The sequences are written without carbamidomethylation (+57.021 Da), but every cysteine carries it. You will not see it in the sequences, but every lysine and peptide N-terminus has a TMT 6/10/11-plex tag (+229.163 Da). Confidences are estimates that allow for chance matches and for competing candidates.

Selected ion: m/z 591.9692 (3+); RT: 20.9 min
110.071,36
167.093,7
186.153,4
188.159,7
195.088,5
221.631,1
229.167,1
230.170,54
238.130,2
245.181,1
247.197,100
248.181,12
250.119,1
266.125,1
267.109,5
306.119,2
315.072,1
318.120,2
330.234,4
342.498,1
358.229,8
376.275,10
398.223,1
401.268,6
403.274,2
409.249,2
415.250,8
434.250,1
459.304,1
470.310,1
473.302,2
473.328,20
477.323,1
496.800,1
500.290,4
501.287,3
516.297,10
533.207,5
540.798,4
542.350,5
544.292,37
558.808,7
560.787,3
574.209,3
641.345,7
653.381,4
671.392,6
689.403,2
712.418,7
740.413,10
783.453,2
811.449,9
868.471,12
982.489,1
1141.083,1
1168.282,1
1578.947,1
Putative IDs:
1. QGEPVAGHES(+79.97)PK (prob. 99%)
Mods: phosphorylation on S10
Theoretical neutral mass: 1772.8864 Da
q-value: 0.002
Measured neutral mass: 1772.886 Da
Specificity: one end was not made by the enzyme
Residues the ladder does not order: H8-S10
Explained peaks: 110.071 = immonium H; 167.093 = internal-GH-CO; 195.088 = internal-GH; 230.170 = tag ion; 266.125 = internal-AGH; 267.109 = internal-HE; 330.234 = a1; 358.229 = b1; 376.275 = y1; 398.223 = b2-NH3; 415.250 = b2; 473.328 = y2; 516.297 = a3; 542.350 = y3-H3PO4; 544.292 = b3; 641.345 = b4; 671.392 = y4-H3PO4; 712.418 = a5; 740.413 = b5; 783.453 = a6; 811.449 = b6; 868.471 = b7

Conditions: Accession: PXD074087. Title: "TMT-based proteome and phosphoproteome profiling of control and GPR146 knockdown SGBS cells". Derived from Homo sapiens. Recorded for this sample: strain: SGBS; material: preadipocyte cells; extract: TiO2-enriched phosphopeptides; multiplexed conditions: control and GPR146 knockdown, 3 replicates each. Protease: trypsin. How were the spectra acquired? On Orbitrap Fusion Lumos, using HCD.